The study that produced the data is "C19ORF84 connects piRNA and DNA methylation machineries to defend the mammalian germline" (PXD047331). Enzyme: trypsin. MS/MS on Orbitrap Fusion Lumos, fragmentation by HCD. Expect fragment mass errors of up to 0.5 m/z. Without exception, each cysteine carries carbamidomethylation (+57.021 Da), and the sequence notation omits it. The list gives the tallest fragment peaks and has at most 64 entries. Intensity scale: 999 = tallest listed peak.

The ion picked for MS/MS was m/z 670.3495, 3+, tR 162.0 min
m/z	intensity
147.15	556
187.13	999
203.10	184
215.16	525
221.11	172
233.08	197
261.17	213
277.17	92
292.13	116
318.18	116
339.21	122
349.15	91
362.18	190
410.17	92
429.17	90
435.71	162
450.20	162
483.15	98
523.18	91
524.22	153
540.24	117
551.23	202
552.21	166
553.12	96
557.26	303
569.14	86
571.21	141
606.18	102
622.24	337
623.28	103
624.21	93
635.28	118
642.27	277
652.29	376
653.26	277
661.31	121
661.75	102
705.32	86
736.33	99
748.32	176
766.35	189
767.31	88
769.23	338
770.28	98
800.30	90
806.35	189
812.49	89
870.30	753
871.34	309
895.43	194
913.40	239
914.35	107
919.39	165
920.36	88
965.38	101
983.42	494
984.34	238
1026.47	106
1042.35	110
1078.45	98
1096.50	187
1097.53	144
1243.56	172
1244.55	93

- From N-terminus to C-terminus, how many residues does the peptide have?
  Its length is 18 residues.

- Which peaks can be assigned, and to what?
  147.15,y1 +K
349.15,y3 +SD
450.20,y4 +T
551.23,y5 +T
622.24,y6 +A
769.23,y7 +M[Oxidation]
870.30,y8 +T
435.71,y8++
983.42,y9 +L
1096.50,y10 +L
1243.56,y11 +F
215.16,b2 +TL
362.18,b3 +F
766.35,b7
913.40,b8 +F
1026.47,b9 +L
965.38,y9-H2O
1078.45,y10-H2O
748.32,b7-H2O
895.43,b8-H2O
187.13,a2
623.28,y6 iso1
767.31,b7 iso1
770.28,y7 iso1
871.34,y8 iso1
914.35,b8 iso1
984.34,y9 iso1
1097.53,y10 iso1
1244.55,y11 iso1

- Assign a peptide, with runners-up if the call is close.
  TLFLGYAFLLTM[Oxidation]ATTSDK 0.99

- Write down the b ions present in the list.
  b2, b3, b7, b8 and b9.